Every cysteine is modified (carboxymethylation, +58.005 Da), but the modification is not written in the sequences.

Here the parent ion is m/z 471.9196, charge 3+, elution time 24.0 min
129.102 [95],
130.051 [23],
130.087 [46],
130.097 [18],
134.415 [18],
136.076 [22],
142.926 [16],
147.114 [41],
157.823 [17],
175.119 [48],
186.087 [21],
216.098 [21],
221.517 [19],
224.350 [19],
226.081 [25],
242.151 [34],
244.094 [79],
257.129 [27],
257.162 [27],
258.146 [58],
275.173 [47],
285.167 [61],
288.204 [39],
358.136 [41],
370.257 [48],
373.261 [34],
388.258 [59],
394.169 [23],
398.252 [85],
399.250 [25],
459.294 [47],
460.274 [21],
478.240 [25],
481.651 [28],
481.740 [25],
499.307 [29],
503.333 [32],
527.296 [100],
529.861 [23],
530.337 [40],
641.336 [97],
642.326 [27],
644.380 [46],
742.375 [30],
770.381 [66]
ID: RQLENENAALQK (99%)
Modifications: none; Mass error: -0.2 ppm; Matched intensity: 68%; Cleavages seen: 10 of 11; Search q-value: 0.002; Organism: Mytilus edulis; Neutral mass: 1412.737 Da
Labelled peaks:
* 147.114 = y1
* 275.173 = y2
* 388.258 = y3
* 459.294 = y4
* 530.337 = y5
* 644.380 = y6
* 285.167 = b2
* 398.252 = b3
* 527.296 = b4
* 641.336 = b5
* 770.381 = b6
* 478.240 = b8 2+
* 129.102 = y1-H2O
* 130.087 = y1-NH3
* 257.162 = y2-H2O
* 258.146 = y2-NH3
* 370.257 = a3
* 186.087 = int NA
* 216.098 = int EN-CO
* 226.081 = int EN-H2O
* 242.151 = int QL
* 244.094 = int EN
* 358.136 = int NEN

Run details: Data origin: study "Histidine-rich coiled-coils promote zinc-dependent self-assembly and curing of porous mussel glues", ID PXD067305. Sample species: Mytilus edulis. The proteins had been digested by trypsin. For these measurements the instrument was Orbitrap Fusion.